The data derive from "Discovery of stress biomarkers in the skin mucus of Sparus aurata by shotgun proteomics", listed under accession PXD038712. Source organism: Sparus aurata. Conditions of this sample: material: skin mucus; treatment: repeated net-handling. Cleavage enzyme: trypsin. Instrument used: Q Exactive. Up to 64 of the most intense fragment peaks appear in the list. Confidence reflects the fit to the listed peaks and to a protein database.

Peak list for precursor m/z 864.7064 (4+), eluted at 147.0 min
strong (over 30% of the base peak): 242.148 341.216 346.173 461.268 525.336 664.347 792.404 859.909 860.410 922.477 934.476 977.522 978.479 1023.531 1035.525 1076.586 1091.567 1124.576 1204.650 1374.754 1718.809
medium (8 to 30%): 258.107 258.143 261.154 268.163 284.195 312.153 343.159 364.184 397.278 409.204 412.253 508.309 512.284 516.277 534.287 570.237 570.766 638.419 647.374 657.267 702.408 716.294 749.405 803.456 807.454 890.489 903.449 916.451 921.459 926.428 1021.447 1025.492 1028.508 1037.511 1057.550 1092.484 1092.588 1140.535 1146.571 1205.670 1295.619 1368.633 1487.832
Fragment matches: 261.154 y2 +NK; 461.268 y4 +SL; 702.408 y7 +GAL; 803.456 y8 +T; 890.489 y9 +S; 977.522 y10 +S; 1076.586 y11 +V; 341.216 b3 +NIL; 525.336 b5 +IA; 508.309 b5-NH3
Putative peptide: NILIATGSEVTPFPGIPVDEESIVSSTGALSLNK, fairly high
Mods: none
Monoisotopic mass: 3454.8083 Da
Matched intensity: 17%
Bonds covered: 9 of 33
Precursor neutral mass: 3454.796 Da
Residues whose order the peaks leave open: N1-L3, I4-A5, T6-I23, G28-L30, S31-L32, N33-K34